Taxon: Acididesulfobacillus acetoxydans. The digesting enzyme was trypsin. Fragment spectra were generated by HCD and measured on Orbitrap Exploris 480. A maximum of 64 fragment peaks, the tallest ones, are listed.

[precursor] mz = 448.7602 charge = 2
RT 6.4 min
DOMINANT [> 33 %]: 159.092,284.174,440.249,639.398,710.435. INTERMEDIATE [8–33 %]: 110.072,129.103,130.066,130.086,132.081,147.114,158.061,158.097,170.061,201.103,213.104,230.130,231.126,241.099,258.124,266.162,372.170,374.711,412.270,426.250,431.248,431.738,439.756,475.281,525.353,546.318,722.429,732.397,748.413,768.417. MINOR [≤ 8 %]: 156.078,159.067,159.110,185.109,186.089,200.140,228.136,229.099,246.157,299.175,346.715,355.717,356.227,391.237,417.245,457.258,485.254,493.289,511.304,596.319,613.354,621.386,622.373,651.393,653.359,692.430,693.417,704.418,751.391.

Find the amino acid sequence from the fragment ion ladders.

The neutral mass of the precursor (m/z 448.7602, 2+) is 895.506 Da.

From the C-terminus, the y series, with water plus one proton (19.018) as its origin:
y1 147.114: +128.096 = K
y2 284.174: +137.060 = H
y3 412.270: +128.096 = K
y4 525.353: +113.083 = L/I
y5 639.398: +114.045 = N
y6 710.435: +71.037 = A
From the last y ion to the intact peptide (MH+): 186.08 = W

b ions read from the N-terminal end; the starting point is a proton (1.007):
b2 258.124: +257.117 = a gap consistent with A + W, or E + Q
b3 372.170: +114.046 = N
b4 485.254: +113.084 = L/I
b5 613.354: +128.100 = K
Last b ion to MH+ minus water: 265.15 = a gap consistent with H + K

The matching peptide is WANIKHK; 895.503 Da is its calculated mass. The masses do not tell L from I, so that choice is not read from the ladders.

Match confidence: confident, 99%
Peak assignments:
- immonium H, 110.07
- y1-H2O, 129.10
- y1-NH3, 130.09
- y1, 147.11
- immonium W, 159.09
- internal-AN, 186.09
- internal-NI-CO, 200.14
- internal-NI, 228.14
- a2, 230.13
- b2, 258.12
- y2-H2O, 266.16
- y2, 284.17
- internal-ANI, 299.18
- y6++, 355.72
- b3, 372.17
- y3, 412.27
- precursor-H2O++, 439.76
- precursor-NH3++, 440.25
- a4, 457.26
- b4, 485.25
- internal-NIKH, 493.29
- y4, 525.35
- b5-NH3, 596.32
- b5, 613.35
- y5-NH3, 622.37
- y5, 639.40
- y6, 710.44
- b6-H2O, 732.40